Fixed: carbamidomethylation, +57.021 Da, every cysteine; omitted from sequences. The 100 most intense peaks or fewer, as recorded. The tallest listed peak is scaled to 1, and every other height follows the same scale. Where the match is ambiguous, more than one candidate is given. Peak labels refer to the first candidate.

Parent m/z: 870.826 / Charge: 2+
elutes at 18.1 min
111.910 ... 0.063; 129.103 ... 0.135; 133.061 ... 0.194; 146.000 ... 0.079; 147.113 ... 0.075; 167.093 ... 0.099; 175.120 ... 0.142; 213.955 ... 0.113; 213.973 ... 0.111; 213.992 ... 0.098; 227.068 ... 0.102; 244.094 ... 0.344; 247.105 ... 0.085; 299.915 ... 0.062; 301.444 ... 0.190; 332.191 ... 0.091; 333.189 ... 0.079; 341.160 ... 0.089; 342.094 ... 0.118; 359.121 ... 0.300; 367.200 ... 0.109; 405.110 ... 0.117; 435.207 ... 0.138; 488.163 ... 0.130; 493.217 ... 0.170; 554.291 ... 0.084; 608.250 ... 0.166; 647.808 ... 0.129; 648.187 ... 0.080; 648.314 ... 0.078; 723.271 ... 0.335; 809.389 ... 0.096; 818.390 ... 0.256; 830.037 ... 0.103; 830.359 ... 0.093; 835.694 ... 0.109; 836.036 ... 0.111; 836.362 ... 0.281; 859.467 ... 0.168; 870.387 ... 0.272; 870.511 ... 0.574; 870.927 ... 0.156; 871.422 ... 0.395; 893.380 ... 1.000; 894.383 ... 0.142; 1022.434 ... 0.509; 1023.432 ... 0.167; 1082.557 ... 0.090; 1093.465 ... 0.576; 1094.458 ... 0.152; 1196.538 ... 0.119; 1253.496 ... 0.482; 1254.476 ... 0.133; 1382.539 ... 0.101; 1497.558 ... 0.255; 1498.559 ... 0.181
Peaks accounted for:
m/z 175.120: y1
m/z 333.189: y3
m/z 493.217: y4
m/z 608.250: y5
m/z 723.271: y6
m/z 836.362: y7
m/z 893.380: y8
m/z 1022.434: y9
m/z 1093.465: y10
m/z 1253.496: y11
m/z 1382.539: y12
m/z 1497.558: y13
m/z 244.094: b2
m/z 359.121: b3
m/z 488.163: b4
m/z 648.187: b5
m/z 227.068: b2-NH3
m/z 342.094: b3-NH3
m/z 405.110: internal-DEC
m/z 894.383: y8 isotope
m/z 1023.432: y9 isotope
m/z 1498.559: y13 isotope
Top hit: DQDECAEGLDDCASR
How sure: confident, 99%
Modifications: only the fixed ones
Molecular formula: C64H101N21O32S2
Cleavages seen: 12 of 14
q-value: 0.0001
Neutral mass: 1739.637 Da

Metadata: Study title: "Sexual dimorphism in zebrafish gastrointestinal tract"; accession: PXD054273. Derived from Danio rerio. Conditions of this sample: material: gastrointestinal tract. Peptides were generated by digestion with trypsin. The fragmentation method was HCD, and the measurements were made on Q Exactive HF.